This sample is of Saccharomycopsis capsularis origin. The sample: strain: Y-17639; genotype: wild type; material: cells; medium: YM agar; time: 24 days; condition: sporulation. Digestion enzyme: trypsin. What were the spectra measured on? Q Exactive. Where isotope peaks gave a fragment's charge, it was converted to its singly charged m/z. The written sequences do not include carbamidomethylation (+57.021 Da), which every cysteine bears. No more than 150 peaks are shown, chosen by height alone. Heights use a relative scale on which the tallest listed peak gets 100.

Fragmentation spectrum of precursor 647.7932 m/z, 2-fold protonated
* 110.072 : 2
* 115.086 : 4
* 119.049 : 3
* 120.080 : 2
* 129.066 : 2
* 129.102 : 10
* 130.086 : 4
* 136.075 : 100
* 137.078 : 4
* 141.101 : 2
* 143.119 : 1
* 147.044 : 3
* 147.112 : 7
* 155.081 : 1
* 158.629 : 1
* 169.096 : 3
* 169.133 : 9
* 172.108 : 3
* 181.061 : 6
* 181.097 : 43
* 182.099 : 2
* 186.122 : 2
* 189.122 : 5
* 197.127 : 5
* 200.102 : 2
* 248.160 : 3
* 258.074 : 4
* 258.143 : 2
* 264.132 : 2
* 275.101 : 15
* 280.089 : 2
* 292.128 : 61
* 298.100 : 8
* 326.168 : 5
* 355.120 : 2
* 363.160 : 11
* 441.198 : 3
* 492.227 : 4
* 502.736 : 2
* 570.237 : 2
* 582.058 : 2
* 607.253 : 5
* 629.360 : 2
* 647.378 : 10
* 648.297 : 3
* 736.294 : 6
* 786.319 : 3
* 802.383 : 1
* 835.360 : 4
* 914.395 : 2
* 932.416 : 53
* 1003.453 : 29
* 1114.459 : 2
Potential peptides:
  YQAPLEDESDK [90%]
Mods: none
Formula: C55H83N13O23
Calculated mass: 1293.5725 Da
Error: -0.5 ppm
Matched intensity: 66%
Bond coverage: 4 of 10
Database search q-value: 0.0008
Source protein: 26S proteasome regulatory subunit 7 homolog (DASC09_010910, A0AAV5QGN8)
Position in protein: 10-20
Neutral mass: 1293.572 Da
Order not shown by the fragments: Y1-Q2, L5-D10
Peak annotations: 129.10 y1-H2O, 130.09 y1-NH3, 136.08 immonium Y, 137.08 immonium Y+i, 141.10 int. AP-CO, 147.11 y1, 169.10 int. AP, 172.11 int. QA-CO, 200.10 int. QA, 264.13 a2, 275.10 b2-NH3, 292.13 b2, 363.16 b3, 835.36 y7, 932.42 y8, 1003.45 y9